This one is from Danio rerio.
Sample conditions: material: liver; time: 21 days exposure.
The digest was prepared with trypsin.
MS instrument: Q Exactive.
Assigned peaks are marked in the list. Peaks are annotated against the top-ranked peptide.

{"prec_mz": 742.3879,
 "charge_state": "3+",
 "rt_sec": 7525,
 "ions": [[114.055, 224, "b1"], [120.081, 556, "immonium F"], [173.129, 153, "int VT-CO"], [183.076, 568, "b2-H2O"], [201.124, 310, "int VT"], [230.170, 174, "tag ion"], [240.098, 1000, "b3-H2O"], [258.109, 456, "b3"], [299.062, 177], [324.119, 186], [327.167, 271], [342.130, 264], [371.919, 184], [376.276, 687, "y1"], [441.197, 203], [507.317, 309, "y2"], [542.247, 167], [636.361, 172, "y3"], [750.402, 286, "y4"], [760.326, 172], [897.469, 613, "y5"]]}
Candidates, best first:
* (ac)-ASGVTVEETVLTVFNEMK(tmt)	probable, 90%
Monoisotopic mass: 2224.1500 Da
Mass error: -3.6 ppm
Cleavages seen: 7 of 17
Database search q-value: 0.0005
From protein: Cofilin-1 (cfl1, Q6TH32)
Neutral mass: 2224.142 Da